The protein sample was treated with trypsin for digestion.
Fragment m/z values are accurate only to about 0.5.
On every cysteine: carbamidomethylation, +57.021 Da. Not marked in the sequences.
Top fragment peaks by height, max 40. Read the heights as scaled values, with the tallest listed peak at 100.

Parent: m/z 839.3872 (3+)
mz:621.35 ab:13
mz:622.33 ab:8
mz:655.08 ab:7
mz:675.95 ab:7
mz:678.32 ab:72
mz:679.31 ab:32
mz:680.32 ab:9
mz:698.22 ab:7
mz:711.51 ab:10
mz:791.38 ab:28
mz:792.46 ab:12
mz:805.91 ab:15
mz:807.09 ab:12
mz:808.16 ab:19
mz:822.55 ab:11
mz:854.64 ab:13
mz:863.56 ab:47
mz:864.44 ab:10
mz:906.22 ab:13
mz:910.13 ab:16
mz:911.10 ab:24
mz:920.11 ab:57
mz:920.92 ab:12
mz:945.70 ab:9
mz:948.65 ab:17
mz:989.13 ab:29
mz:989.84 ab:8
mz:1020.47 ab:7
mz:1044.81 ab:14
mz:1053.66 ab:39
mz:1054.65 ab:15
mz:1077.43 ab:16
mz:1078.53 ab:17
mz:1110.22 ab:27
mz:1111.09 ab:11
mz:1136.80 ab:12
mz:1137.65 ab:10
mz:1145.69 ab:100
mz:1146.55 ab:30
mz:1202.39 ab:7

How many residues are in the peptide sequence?
It has 25 residues.

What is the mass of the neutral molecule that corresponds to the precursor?
First m/z − 1.00728, then × 3: 2515.140 Da.

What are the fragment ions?
- 1145.69: y23++
- 678.32: y6
- 920.11: b19++
- 863.56: b18++
- 1053.66: y21++
- 679.31: y6 M+1
- 989.13: y20++
- 791.38: y7
- 1110.22: y22++
- 911.10: b19-H2O++
- 948.65: b20++
- 1078.53: b22++
- 1077.43: y10
- 910.13: y18++
- 805.91: b17++
- 621.35: y5
- 792.46: y7 M+1
- 711.51: b15-H2O++
- 945.70: y19++
- 675.95: b14-H2O++
- 1020.47: y9
- 698.22: y13++
- 1202.39: y24++

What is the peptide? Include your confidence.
{"ILALESADGHGGCSAGNDIGPYGER": "99%"}

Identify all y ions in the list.
y5, y6, y7, y9, y10, y13, y18, y19, y20, y21, y22, y23 and y24.

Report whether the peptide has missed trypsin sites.
No site was missed.

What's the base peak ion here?
At m/z 1145.69 the ion is y23++, which denotes the last 23 residues (ALESADGHGGCSAGNDIGPYGER), charge 2+.